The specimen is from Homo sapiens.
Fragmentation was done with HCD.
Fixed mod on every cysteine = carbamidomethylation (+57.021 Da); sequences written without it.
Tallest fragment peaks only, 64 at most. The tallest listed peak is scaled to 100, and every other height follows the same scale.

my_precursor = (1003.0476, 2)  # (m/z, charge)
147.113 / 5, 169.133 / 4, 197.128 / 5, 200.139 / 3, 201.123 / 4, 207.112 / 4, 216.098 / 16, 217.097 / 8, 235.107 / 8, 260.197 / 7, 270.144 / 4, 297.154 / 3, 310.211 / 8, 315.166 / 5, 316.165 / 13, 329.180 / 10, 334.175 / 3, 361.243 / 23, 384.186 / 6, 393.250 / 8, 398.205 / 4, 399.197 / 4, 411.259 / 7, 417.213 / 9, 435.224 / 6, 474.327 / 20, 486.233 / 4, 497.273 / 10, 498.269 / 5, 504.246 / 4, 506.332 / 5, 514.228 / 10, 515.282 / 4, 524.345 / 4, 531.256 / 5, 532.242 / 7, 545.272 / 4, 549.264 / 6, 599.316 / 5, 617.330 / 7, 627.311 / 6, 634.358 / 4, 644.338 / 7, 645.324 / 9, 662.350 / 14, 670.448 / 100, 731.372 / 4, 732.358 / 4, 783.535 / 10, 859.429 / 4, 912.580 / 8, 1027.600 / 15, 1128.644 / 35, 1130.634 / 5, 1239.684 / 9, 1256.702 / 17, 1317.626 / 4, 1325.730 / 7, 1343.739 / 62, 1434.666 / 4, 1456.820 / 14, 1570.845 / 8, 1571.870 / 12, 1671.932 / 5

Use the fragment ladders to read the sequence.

At charge 2+, a precursor m/z of 1003.0476 gives a neutral mass of 2004.081 Da.

The y ladder begins at 19.018 (water plus a proton) and is read from the C-terminus:
y1 147.113: +128.095 = K
y2 260.197: +113.084 = L/I
y3 361.243: +101.046 = T
y4 474.327: +113.084 = L/I
y6 670.448: +196.121 = tentatively P + V, order unknown
y7 783.535: +113.087 = L/I
y8 912.580: +129.045 = E
y9 1027.600: +115.020 = D
y10 1128.644: +101.044 = T
y11 1256.702: +128.058 = Q
y12 1343.739: +87.037 = S
y13 1456.820: +113.081 = L/I
Mass difference, last y ion to MH+: 548.27 = a gap, not read here

Starting from a proton (1.007), the b series reads from the N-terminus:
b2 235.107: +234.100 = tentatively A + Y, or F + S, or H + P, order unknown
b3 334.175: +99.068 = V
b4 435.224: +101.049 = T
b5 549.264: +114.040 = N
b6 662.350: +113.086 = L/I

These singly charged ions give only part of the sequence: [234.100 Da]VTNLSQTDEL[196.121 Da]LTLK. L is written for L/I.

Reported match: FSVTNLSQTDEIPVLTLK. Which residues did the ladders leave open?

FS accounts for the 234.100 gap (calc. 234.100).
PV accounts for the 196.121 gap (calc. 196.121).
Total: 2004.078 Da calculated, 2004.081 Da from the precursor.

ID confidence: very strong
Identified fragments:
  147.113 y(1)
  169.133 int. PV-CO
  197.128 int. PV
  201.123 int. VT
  207.112 a(2)
  216.098 int. TN
  217.097 b(2)-H2O
  235.107 b(2)
  260.197 y(2)
  297.154 int. VTN-H2O
  310.211 int. IPV
  315.166 int. VTN
  316.165 b(3)-H2O
  329.180 int. TNL
  334.175 b(3)
  361.243 y(3)
  411.259 int. PVLT
  417.213 b(4)-H2O
  435.224 b(4)
  474.327 y(4)
  524.345 int. PVLTL
  531.256 b(5)-H2O
  532.242 b(5)-NH3
  549.264 b(5)
  634.358 a(6)
  644.338 b(6)-H2O
  645.324 b(6)-NH3
  662.350 b(6)
  670.448 y(6)
  731.372 b(7)-H2O
  732.358 b(7)-NH3
  783.535 y(7)
  859.429 b(8)-H2O
  912.580 y(8)
  1027.600 y(9)
  1128.644 y(10)
  1239.684 y(11)-NH3
  1256.702 y(11)
  1317.626 b(12)-H2O
  1325.730 y(12)-H2O
  1343.739 y(12)
  1456.820 y(13)